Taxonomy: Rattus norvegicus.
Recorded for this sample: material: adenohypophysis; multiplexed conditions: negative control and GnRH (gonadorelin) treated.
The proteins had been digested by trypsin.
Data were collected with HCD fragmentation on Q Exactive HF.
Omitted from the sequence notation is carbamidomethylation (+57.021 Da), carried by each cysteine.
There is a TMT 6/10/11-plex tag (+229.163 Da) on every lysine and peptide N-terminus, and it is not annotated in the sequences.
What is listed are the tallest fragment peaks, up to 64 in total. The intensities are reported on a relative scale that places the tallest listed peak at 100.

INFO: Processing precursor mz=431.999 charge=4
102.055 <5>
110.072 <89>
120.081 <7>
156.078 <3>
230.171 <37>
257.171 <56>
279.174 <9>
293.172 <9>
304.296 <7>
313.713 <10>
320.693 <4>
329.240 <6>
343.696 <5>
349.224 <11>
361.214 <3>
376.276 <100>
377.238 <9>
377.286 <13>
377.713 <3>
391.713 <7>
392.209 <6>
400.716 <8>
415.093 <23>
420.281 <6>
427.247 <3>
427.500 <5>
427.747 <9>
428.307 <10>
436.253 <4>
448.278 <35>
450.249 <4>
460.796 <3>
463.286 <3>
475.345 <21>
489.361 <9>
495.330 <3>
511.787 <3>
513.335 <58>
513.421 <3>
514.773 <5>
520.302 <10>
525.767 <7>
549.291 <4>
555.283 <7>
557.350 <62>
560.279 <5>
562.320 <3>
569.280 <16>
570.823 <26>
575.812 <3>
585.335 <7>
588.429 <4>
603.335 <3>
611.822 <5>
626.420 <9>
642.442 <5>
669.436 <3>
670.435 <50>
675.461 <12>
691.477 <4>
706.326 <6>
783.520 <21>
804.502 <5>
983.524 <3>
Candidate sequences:
- FAHTNVESLVK, carrying a sodium ion in place of a proton (+21.982 Da) at an undetermined site - 90%
Protein match: Protein disulfide-isomerase A3 (Pdia3, P11598)
Position in protein: 184-194
Species: Rattus norvegicus
Precursor neutral mass: 1723.967 Da
Annotation:
imm(H): 110.072
imm(F): 120.081
intact tag: 230.171
b3++: 293.172
b4++: 343.696
y1+: 376.276
b1+: 377.238
b5-H2O++: 391.713
b5++: 400.716
a2+: 420.281
p-H2O++++: 427.500
p-NH3++++: 427.747
b2+: 448.278
b6++: 450.249
y2+: 475.345
y7-NH3++: 511.787
y7++: 520.302
b7++: 525.767
b8-H2O++: 560.279
b8++: 569.280
y8++: 570.823
b3+: 585.335
y3+: 588.429
y4+: 675.461